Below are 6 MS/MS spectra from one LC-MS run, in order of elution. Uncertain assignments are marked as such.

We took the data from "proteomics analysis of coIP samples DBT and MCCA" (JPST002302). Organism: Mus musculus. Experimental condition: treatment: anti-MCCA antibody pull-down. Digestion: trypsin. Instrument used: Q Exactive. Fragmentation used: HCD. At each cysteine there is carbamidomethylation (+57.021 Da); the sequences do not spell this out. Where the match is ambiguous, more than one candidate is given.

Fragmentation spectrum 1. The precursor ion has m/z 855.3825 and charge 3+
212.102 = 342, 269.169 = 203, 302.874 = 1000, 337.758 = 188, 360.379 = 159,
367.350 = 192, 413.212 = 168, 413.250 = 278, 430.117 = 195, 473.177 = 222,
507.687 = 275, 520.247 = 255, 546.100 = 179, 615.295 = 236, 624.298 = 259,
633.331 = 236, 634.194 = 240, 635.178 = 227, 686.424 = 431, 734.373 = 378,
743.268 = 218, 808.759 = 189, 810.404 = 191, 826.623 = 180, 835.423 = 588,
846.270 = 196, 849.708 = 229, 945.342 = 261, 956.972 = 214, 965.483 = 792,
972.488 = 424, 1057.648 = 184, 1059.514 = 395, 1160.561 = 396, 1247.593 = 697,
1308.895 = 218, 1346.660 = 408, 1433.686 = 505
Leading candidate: none found

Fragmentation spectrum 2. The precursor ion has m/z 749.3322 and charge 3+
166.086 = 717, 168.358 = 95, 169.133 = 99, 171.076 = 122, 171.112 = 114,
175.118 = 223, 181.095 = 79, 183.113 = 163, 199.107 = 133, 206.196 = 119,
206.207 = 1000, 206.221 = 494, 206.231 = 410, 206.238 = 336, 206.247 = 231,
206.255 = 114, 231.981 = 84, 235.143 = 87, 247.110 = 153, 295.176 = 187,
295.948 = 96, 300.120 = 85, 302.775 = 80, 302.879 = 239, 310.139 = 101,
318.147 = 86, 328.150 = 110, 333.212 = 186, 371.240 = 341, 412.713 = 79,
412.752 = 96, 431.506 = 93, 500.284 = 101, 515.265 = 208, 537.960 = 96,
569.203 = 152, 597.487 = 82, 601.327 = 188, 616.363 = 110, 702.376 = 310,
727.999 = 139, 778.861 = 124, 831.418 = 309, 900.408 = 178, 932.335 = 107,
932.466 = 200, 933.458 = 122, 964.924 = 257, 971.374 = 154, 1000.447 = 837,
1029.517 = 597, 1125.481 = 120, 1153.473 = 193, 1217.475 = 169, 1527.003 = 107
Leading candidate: VM[+15.9949]AENEYGVGEPTETTEPVR plus a sodium ion in place of a proton (+21.982 Da), site not determined, probability 90%
From protein: Titin (Ttn, A2ASS6)
Location: 22730-22749
Species: Mus musculus
Peak annotations: 1000.447: y18++, 1029.517: y9, 371.240: y3, 702.376: y6, 831.418: y7, 964.924: y17++, 175.118: y1, 515.265: y9++, 932.466: y8, 1153.473: b11-CH4SO, 601.327: y5, 900.408: y16++, 1217.475: b11, 183.113: b2-CH4SO, 247.110: b2, 727.999: p-CH4SO+++, 778.861: y14++, 328.150: PTE internal, 310.139: PTE-H2O internal, 500.284: y4, 318.147: b3

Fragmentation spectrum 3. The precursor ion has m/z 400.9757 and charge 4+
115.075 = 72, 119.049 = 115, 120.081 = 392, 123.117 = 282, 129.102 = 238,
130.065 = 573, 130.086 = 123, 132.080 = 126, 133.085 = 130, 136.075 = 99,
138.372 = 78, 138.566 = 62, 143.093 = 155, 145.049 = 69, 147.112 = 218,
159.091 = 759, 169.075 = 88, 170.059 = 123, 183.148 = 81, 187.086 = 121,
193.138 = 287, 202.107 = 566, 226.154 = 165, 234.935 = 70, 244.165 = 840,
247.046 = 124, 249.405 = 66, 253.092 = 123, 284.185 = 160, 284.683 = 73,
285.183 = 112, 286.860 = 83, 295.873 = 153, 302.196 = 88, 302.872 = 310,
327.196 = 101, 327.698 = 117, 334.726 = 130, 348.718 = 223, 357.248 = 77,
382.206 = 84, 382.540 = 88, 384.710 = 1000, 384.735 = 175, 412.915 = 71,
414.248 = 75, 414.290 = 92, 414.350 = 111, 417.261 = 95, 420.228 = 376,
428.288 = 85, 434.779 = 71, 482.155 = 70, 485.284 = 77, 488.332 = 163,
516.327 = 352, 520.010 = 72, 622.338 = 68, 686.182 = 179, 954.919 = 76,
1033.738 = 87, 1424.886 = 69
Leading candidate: RFLVHDAFWALPK at M+1, probability 99%
Modified residues: none
Explained intensity: 45%
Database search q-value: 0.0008
From protein: Basement membrane-specific heparan sulfate proteoglycan core protein (Hspg2, Q05793)
Location: 588-600
Species: Mus musculus
Peak annotations: 384.710: b6++, 244.165: y2, 159.091: imm W, 120.081: imm F, 420.228: b7++, 516.327: b4, 129.102: y1-H2O, 147.112: y1, 226.154: y2-H2O, 488.332: a4, 130.086: y1-NH3, 327.698: b5++ isotope, 327.196: b5++, 417.261: b3, 428.288: y4, 357.248: y3

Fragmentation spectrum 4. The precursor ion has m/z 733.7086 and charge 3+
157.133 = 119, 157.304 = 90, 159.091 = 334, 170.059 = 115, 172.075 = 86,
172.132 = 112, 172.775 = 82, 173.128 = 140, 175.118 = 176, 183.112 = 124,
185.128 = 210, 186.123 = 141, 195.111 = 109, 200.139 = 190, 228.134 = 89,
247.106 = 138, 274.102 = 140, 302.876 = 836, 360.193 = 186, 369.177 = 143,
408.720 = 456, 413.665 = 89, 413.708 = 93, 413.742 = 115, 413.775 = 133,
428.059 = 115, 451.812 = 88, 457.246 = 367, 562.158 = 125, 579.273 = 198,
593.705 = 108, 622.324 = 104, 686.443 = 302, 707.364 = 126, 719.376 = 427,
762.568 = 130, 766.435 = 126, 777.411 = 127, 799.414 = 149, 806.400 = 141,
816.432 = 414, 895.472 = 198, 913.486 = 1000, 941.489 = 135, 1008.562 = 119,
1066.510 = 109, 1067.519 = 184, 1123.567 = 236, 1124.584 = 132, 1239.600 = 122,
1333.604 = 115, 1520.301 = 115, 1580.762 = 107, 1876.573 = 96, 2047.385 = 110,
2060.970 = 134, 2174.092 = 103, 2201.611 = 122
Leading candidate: KSLLDGYYWSAPPPYLGNR at M+2, probability 90%
Modified residues: none
Explained intensity: 34%
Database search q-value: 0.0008
From protein: Laminin subunit alpha-2 (Lama2, Q60675)
Location: 572-590
Species: Mus musculus
Peak annotations: 913.486: y8, 408.720: y7++, 719.376: y6, 816.432: y7, 457.246: y8++, 159.091: imm W, 360.193: y6++, 175.118: y1, 777.411: b7, 622.324: y5

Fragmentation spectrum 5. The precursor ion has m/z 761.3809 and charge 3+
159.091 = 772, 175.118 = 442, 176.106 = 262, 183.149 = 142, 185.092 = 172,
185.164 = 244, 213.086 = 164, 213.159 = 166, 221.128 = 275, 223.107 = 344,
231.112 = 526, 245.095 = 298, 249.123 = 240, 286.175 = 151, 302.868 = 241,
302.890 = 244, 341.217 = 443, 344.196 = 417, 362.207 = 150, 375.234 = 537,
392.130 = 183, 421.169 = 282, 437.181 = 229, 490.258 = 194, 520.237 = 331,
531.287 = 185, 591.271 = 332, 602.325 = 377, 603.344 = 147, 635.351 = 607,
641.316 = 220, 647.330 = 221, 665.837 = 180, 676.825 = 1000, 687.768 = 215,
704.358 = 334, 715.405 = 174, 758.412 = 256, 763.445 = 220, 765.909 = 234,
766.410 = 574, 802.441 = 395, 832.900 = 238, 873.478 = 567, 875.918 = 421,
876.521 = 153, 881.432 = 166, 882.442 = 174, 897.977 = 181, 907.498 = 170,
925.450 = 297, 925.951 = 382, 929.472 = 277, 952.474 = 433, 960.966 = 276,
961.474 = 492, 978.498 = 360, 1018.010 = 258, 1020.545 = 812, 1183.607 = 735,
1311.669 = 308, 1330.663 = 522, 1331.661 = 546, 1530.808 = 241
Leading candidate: FTLAVSPVDPPGTPDYIDVTR with a sodium ion in place of a proton (+21.982 Da); the site is not settled, probability 90%
From protein: Titin (Ttn, A2ASS6)
Location: 29637-29657
Species: Mus musculus
Peak annotations: 766.410: y6, 1331.661: y12 isotope, 375.234: y3, 231.112: b2-H2O, 1330.663: y12, 961.474: y18++ isotope, 175.118: y1, 952.474: b9, 875.918: y16++, 344.196: b3-H2O, 925.951: y17++ isotope, 978.498: y8, 925.450: y17++, 421.169: SPVD[+21.9819] internal, 960.966: y18++, 221.128: a2, 249.123: b2, 490.258: y4, 665.837: y12++, 882.442: y7 isotope, 881.432: y7, 286.175: TLA internal, 362.207: b3, 603.344: y5

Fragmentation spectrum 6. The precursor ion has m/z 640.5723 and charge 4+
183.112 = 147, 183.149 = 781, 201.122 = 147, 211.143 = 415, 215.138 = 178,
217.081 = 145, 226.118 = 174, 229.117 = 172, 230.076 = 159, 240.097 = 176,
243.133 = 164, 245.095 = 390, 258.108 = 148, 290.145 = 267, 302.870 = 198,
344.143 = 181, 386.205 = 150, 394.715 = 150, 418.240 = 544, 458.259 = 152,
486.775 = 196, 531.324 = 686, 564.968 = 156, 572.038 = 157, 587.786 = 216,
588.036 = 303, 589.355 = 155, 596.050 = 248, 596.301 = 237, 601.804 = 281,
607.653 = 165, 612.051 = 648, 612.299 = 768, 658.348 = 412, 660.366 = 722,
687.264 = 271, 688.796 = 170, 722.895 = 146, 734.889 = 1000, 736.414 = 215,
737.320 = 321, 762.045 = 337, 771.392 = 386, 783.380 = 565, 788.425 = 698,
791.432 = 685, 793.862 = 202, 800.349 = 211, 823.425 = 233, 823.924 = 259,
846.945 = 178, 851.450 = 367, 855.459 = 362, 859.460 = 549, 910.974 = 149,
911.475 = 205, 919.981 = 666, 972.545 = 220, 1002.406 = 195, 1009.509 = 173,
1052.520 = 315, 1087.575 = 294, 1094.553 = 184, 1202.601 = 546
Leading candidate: LPPM[+15.9949]SEELSDKIDDLAQEIKDR at M+1, probability 75%; LPP[+15.9949]MSEELSDKIDDLAQEIKDR at M+1, probability 20%
Positional isomers that this scan does not fully resolve.
From protein: Laminin subunit alpha-2 (Lama2, Q60675)
Location: 1859-1880
Species: Mus musculus
Peak annotations (top candidate): 183.149: a2, 612.299: y21++++ isotope, 660.366: y5, 788.425: y6, 531.324: y4, 612.051: y21++++, 783.380: y20+++, 859.460: y7, 1202.601: y10, 418.240: y3, 211.143: b2, 658.348: y11++, 245.095: PM[+15.9949] internal, 771.392: y6-NH3, 1052.520: y18++, 588.036: y20++++ isotope, 1087.575: y9, 601.804: y10++, 687.264: PPM[+15.9949]SEE internal, 290.145: y2, 823.924: y14++ isotope, 823.425: y14++, 972.545: y8, 587.786: y20++++, 800.349: b7, 793.862: b14++, 486.775: y8++, 344.143: IDD internal, 215.138: EL-CO internal, 240.097: QE-H2O internal, 229.117: ID internal, 243.133: EL internal, 394.715: y6++, 386.205: y6-NH3++, 258.108: QE internal, 183.112: LS-H2O internal, 201.122: LS internal, 217.081: SE internal